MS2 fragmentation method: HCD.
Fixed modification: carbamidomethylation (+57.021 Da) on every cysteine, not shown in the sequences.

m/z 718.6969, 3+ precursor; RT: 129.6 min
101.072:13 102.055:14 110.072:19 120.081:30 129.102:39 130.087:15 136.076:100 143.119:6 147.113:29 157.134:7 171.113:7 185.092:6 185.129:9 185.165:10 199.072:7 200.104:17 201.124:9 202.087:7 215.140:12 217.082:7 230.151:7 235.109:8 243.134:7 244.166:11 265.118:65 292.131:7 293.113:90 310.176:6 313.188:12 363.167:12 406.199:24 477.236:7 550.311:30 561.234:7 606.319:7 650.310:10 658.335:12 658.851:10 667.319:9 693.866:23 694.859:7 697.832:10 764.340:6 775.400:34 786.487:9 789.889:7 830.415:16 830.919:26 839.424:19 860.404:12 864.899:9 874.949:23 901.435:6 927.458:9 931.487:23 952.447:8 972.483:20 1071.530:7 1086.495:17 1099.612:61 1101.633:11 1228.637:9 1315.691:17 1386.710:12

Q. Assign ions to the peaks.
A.
147.113  y_1 +K
786.487  y_6
1099.612  y_9 +PSE
550.311  y_9++
1228.637  y_10 +E
1315.691  y_11 +S
1386.710  y_12 +A
693.866  y_12++
775.400  y_13++ +Y
839.424  y_14++ +Q
874.949  y_15++ +A
931.487  y_16++ +L
293.113  b_2 +YE
406.199  b_3 +L
477.236  b_4 +A
129.102  y_1-H2O
130.087  y_1-NH3
606.319  y_10-NH3++
830.415  y_14-H2O++
830.919  y_14-NH3++
265.118  a_2
157.134  internal-LA-CO
185.092  internal-PS
185.129  internal-LA
199.072  internal-SE-H2O
200.104  internal-AQ
215.140  internal-EL-CO
217.082  internal-SE
235.109  internal-YA
243.134  internal-EL
292.131  internal-QY
313.188  internal-LAQ
363.167  internal-AQY
101.072  Imm-Q
102.055  Imm-E
136.076  Imm-Y

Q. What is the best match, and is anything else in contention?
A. YELAQYASEPSEQELLRK
ID confidence: 99%
Also possible: n/a

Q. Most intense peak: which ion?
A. m/z 136.076 is identified as Imm-Y, representing the immonium ion of tyrosine.

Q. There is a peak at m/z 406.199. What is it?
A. At m/z 406.199 the ion is b_3, which denotes the first 3 residues (YEL), charge 1+.

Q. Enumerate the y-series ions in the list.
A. y1, y6, y9, y10, y11, y12, y13, y14, y15 and y16.